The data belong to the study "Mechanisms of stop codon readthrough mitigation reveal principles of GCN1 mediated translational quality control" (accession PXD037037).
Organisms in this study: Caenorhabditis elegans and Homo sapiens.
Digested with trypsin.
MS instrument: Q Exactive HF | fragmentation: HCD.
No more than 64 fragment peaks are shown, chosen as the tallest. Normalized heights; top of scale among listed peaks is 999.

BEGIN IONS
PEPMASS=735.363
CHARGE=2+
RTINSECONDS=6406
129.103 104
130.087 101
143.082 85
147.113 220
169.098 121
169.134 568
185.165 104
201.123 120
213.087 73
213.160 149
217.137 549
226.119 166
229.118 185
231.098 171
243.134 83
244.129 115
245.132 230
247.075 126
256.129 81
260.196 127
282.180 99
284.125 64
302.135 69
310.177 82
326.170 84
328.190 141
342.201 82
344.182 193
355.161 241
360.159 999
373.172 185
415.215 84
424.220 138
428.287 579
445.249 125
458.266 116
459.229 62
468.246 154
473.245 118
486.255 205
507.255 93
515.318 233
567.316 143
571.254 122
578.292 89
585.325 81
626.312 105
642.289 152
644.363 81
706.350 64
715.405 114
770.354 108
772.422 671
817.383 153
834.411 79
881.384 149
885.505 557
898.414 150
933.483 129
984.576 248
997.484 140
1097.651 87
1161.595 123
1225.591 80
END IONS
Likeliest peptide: LMDLVQQAM[Oxidation]NYK
Conf.: 99%
Next best: none
Modified residues: oxidation on M9; Elemental formula: C63H104N16O20S2; Matched intensity: 39%; Protein: Small nuclear ribonucleoprotein associated homolog 13 (snu-13, Q21568); Residues: 22-33; Taxon: Caenorhabditis elegans; Precursor neutral mass: 1468.711 Da; Order not shown by the fragments: L1-M2
Peak assignments: 129.103 [y1-H2O+] | 130.087 [y1-NH3+] | 147.113 [y1+] | 217.137 [a2+] | 245.132 [b2+] | 310.177 [y2+] | 328.190 [int. DLV] | 360.159 [b3+] | 424.220 [y3+] | 445.249 [a4+] | 459.229 [int. MDLV] | 473.245 [b4+] | 507.255 [y4-CH4SO+] | 571.254 [y4+] | 578.292 [y5-CH4SO+] | 642.289 [y5+] | 706.350 [y6-CH4SO+] | 770.354 [y6+] | 834.411 [y7-CH4SO+] | 881.384 [y7-NH3+] | 898.414 [y7+] | 933.483 [y8-CH4SO+] | 997.484 [y8+] | 1161.595 [y10-CH4SO+] | 1225.591 [y10+]